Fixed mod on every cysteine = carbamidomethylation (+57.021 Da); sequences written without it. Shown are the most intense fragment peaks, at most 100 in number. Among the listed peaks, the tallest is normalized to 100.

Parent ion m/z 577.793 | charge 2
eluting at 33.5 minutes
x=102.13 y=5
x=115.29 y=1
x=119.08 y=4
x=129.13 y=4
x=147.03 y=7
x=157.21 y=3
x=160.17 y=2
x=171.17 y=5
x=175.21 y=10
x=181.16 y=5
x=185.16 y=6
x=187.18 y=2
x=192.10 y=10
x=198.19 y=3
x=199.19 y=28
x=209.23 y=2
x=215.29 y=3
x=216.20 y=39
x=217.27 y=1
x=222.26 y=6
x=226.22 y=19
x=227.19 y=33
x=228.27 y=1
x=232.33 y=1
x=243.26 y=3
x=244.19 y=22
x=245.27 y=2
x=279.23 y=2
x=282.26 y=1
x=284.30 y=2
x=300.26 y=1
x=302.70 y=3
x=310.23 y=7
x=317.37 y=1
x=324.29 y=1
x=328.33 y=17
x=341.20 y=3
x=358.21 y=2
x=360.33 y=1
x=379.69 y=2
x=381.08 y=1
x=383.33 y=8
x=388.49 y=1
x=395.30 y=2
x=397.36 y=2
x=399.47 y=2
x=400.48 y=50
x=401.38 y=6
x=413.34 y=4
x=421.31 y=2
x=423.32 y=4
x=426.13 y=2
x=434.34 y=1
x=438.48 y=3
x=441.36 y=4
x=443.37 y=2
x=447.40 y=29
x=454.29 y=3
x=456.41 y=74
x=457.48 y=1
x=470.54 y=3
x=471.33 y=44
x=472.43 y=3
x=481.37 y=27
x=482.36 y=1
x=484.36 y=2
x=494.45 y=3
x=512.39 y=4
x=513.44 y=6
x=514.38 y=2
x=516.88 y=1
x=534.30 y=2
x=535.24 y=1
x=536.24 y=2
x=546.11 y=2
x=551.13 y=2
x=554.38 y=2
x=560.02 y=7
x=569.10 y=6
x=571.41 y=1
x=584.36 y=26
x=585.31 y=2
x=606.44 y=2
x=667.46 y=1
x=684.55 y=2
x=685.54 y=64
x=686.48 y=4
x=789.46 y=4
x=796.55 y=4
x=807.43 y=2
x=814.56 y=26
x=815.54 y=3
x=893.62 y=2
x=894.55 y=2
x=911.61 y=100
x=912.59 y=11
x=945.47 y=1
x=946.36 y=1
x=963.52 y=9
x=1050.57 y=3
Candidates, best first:
* NEPETIAPQR | very strong, 99%
Bond coverage: 7 of 9
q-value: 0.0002
Precursor neutral mass: 1153.571 Da
Residues the ladder does not order: N1-E2, P8-Q9
Ion assignments: 175.21 = y1+, 400.48 = y3+, 471.33 = y4+, 584.36 = y5+, 685.54 = y6+, 814.56 = y7+, 911.61 = y8+, 456.41 = y8++, 244.19 = b2+, 341.20 = b3+, 157.21 = y1-H2O+, 383.33 = y3-NH3+, 454.29 = y4-NH3+, 796.55 = y7-H2O+, 893.62 = y8-H2O+, 447.40 = y8-H2O++, 226.22 = b2-H2O+, 227.19 = b2-NH3+, 963.52 = b9-NH3+, 216.20 = a2+, 401.38 = y3+ M+1, 472.43 = y4+ M+1, 585.31 = y5+ M+1, 686.48 = y6+ M+1, 815.54 = y7+ M+1, 912.59 = y8+ M+1

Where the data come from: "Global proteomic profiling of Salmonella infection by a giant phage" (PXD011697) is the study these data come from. Experimental condition: organism: Salmonella enterica serovar Typhimurium; material: cells; medium: M9CA medium with glucose. The protease used was trypsin. Spectra from Orbitrap Fusion Lumos. Low-resolution MS/MS; allow 0.5 m/z on fragment masses.